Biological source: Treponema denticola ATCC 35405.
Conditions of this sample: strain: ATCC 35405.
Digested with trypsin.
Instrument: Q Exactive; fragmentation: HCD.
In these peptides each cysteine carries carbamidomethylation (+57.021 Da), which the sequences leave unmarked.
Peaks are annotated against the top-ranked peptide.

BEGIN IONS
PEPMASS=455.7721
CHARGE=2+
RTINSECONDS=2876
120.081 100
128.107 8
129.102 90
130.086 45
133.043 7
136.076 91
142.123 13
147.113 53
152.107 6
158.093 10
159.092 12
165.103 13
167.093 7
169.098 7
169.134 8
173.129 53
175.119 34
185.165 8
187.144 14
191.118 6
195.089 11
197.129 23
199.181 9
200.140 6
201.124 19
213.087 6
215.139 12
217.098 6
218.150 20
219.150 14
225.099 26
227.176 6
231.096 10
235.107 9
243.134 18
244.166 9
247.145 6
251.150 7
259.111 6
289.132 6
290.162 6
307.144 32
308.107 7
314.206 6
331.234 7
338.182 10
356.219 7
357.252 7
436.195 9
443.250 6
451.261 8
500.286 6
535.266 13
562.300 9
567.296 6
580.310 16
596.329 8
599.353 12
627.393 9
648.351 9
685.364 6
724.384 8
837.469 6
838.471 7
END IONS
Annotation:
147.113 y1+ +K
218.150 y2+ +A
331.234 y3+ +L
225.099 b2+ +HS
338.182 b3+ +I
580.310 b5+ +LE
129.102 y1-H2O+
130.086 y1-NH3+
200.140 y2-H2O+
201.124 y2-NH3+
314.206 y3-NH3+
443.250 y4-NH3+
562.300 b5-H2O+
356.219 int(ILE)
Potential peptides:
- HSILELAK [confident, 99%]
Modifications: none
Error: +1.4 ppm
Share of listed intensity explained: 31%
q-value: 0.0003
Source protein: Histidine kinase-related ATPase, putative (TDE_0817, Q73PI2)
Protein's organism: Treponema denticola